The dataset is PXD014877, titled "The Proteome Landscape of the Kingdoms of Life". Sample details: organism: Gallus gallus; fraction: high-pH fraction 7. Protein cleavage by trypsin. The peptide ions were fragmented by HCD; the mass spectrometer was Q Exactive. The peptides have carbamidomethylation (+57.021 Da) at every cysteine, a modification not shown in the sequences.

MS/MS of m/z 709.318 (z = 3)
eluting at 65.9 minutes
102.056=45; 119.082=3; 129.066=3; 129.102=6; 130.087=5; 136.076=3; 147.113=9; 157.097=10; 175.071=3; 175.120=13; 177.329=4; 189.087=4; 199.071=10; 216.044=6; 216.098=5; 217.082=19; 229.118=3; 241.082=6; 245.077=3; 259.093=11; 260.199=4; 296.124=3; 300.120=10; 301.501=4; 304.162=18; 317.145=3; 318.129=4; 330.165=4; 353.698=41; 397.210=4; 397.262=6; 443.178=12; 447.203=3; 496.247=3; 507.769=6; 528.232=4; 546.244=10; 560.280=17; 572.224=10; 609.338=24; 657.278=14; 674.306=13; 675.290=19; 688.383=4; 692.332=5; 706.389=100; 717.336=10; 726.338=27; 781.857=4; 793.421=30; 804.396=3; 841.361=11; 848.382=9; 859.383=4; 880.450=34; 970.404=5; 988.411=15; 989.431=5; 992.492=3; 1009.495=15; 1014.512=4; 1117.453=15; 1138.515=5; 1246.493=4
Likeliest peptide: TN[+0.9840]TIDEPSEEESSPPDHIK (95%)
Mods: deamidation on N2
Intensity explained: 83%
Protein: Programmed cell death 1 (PDCD1, A0A1L1RYS1)
Residues: 175-193
Observed mass: 2124.932 Da
Order not fixed by the main ion series: T1-N2, P7-S8, P15-D16
Ions assigned:
102.056=45 imm. E; 119.082=3 unknown; 129.066=3 unknown; 129.102=6 y_1-H2O; 130.087=5 y_1-NH3; 136.076=3 unknown; 147.113=9 y_1; 157.097=10 unknown; 175.071=3 int SS; 175.120=13 unknown; 177.329=4 unknown; 189.087=4 a_2; 199.071=10 b_2-H2O; 216.044=6 unknown; 216.098=5 unknown; 217.082=19 b_2; 229.118=3 int ID; 241.082=6 int EE-H2O; 245.077=3 int DE; 259.093=11 int EE; 260.199=4 y_2; 296.124=3 unknown; 300.120=10 b_3-H2O; 301.501=4 unknown; 304.162=18 unknown; 317.145=3 unknown; 318.129=4 b_3; 330.165=4 int N[+0.9840]TI; 353.698=41 y_6++; 397.210=4 y_7++; 397.262=6 y_3; 443.178=12 int EPSE; 447.203=3 unknown; 496.247=3 y_9-H2O++; 507.769=6 unknown; 528.232=4 b_5-H2O; 546.244=10 b_5; 560.280=17 int PPDHI; 572.224=10 int PSEEE; 609.338=24 y_5; 657.278=14 b_6-H2O; 674.306=13 unknown; 675.290=19 b_6; 688.383=4 y_6-H2O; 692.332=5 unknown; 706.389=100 y_6; 717.336=10 y_13-H2O++; 726.338=27 y_13++; 781.857=4 y_14-H2O++; 793.421=30 y_7; 804.396=3 unknown; 841.361=11 b_8-H2O; 848.382=9 y_15++; 859.383=4 b_8; 880.450=34 y_8; 970.404=5 b_9-H2O; 988.411=15 b_9; 989.431=5 unknown; 992.492=3 unknown; 1009.495=15 y_9; 1014.512=4 unknown; 1117.453=15 b_10; 1138.515=5 unknown; 1246.493=4 b_11